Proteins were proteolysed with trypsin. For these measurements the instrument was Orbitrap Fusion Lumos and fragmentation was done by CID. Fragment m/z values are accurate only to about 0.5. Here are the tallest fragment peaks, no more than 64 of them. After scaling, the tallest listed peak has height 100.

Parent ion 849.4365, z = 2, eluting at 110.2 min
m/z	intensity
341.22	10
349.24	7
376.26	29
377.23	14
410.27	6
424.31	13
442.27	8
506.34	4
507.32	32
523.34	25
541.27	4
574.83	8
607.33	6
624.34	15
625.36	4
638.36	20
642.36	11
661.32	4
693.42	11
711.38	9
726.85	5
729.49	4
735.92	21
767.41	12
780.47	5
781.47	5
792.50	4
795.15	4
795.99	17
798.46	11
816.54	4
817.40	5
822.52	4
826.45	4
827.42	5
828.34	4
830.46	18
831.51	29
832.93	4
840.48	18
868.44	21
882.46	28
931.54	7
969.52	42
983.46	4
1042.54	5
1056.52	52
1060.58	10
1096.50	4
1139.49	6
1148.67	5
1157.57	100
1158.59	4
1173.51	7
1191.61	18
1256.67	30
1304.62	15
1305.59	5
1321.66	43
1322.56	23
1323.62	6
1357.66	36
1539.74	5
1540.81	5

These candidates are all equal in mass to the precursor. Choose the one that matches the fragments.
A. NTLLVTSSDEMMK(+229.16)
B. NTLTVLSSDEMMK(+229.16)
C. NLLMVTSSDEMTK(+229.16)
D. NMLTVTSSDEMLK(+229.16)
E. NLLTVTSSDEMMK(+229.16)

Option E, NLLTVTSSDEMMK(+229.16).

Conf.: 99%
Peak labels: 341.22 is b3, 376.26 is y1, 424.31 is b4-H2O, 442.27 is b4, 507.32 is y2, 523.34 is b5-H2O, 541.27 is b5, 624.34 is b6-H2O, 638.36 is y3, 642.36 is b6, 711.38 is b7-H2O, 726.85 is y11-H2O^2, 729.49 is b7, 735.92 is y11^2, 767.41 is y4, 792.50 is y12^2, 798.46 is b8-H2O, 816.54 is b8, 840.48 is p-H2O^2, 882.46 is y5, 931.54 is b9, 969.52 is y6, 1042.54 is b10-H2O, 1056.52 is y7, 1060.58 is b10, 1139.49 is y8-H2O, 1157.57 is y8, 1158.59 is y8 iso1, 1173.51 is b11-H2O, 1191.61 is b11, 1256.67 is y9, 1304.62 is b12-H2O, 1357.66 is y10